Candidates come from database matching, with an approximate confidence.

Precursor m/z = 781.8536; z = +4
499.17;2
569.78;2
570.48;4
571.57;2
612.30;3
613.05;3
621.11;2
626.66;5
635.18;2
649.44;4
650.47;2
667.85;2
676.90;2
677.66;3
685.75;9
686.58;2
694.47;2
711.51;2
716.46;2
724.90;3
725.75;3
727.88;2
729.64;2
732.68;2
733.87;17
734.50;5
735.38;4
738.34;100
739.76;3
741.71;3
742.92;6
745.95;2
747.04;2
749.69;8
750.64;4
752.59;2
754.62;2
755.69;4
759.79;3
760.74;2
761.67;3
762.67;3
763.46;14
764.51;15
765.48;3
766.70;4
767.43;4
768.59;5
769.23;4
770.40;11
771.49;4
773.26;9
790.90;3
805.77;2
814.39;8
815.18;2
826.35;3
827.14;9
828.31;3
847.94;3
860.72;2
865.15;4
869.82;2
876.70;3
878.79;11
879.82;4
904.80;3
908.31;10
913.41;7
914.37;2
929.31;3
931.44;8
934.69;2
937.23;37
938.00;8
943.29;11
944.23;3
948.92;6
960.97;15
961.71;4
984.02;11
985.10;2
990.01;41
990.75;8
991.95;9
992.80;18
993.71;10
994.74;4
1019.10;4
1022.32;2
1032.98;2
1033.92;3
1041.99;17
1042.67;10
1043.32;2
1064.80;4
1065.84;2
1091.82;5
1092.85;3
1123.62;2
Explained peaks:
943.29,y_16²⁺
992.80,y_17²⁺
937.23,y_24³⁺
738.34,y_6-H2O
685.75,b_13²⁺ or y_12²⁺
749.69,b_14²⁺ or y_13²⁺
878.79,y_15²⁺ or b_16²⁺
Candidate sequences:
1) ASSASEDIHENVEEEQTNVAVEHEVSER	85%
2) another sequence or form	15%
Modified residues: none; Formula: C126H198N38O55; Precursor mass error: -0.4 ppm; Explained intensity: 30%; Bonds covered: 3 of 27; Species: Selaginella moellendorffii; Observed mass: 3123.385 Da; Residues the ladder does not order: A1-A4, S5-N11, E13-R28

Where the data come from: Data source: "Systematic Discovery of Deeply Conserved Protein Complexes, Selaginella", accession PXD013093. In terms of species, the sample is from Selaginella moellendorffii. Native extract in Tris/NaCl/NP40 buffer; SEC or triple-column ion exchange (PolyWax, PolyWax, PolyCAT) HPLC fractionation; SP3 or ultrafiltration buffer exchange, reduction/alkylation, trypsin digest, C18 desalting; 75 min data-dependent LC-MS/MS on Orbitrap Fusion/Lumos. Sample details: run type: fraction series; material: green tissue; extract: native protein extract, size exclusion chromatography; fraction: SEC fraction 04. enzyme=trypsin. The data come from Orbitrap Fusion Lumos. Expect fragment mass errors of up to 0.5 m/z.